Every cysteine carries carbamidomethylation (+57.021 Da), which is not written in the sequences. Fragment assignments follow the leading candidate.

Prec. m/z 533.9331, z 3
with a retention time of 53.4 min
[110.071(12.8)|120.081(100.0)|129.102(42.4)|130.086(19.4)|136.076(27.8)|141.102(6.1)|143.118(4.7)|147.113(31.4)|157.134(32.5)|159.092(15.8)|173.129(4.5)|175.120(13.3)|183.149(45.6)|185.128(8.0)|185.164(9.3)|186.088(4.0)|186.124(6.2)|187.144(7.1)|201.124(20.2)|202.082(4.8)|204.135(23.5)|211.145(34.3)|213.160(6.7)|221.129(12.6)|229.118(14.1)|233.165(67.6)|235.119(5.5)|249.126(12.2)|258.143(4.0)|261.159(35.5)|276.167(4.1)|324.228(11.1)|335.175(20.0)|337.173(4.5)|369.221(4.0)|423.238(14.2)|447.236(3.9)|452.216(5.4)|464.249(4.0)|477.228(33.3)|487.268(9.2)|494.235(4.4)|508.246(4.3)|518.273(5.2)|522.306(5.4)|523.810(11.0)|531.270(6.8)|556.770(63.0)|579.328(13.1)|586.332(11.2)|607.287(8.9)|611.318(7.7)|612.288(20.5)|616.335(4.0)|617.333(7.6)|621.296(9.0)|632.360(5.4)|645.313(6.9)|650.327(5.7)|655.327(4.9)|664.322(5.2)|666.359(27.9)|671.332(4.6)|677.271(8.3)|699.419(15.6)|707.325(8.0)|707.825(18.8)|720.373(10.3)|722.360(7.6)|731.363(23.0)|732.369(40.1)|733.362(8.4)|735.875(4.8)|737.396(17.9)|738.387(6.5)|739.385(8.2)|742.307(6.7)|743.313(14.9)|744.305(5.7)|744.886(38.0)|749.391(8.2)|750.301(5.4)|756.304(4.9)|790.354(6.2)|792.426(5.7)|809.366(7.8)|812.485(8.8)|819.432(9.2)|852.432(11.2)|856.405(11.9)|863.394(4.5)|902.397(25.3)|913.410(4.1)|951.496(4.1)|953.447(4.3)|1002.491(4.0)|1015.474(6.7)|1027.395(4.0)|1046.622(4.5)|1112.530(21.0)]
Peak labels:
y1 175.120
y2 276.167
y3 423.238
y4 522.306
y5 579.328
y6 666.359
y7 737.396
b2 186.088
b7 750.301
b8 863.394
y7-NH3 720.373
imm(F) 120.081
imm(Y) 136.076
Shortlist:
  ANNTEYGLASGVFTR (confidence 0.99)
PTMs: none; Elemental formula: C69H106N20O24; Precursor error: +5.4 ppm; Cleavages seen: 9 of 14; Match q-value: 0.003; From protein: Mitochondrial 10-formyltetrahydrofolate dehydrogenase (Aldh1l2, Q8K009); Location: 848-862; Residues whose order the peaks leave open: A1-N2, N3-G7

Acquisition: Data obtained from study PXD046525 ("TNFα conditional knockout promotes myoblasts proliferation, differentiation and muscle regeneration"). Biological source: Mus musculus. For digestion, trypsin was used. The peptide ions were fragmented by HCD; the mass spectrometer was Orbitrap Exploris 480.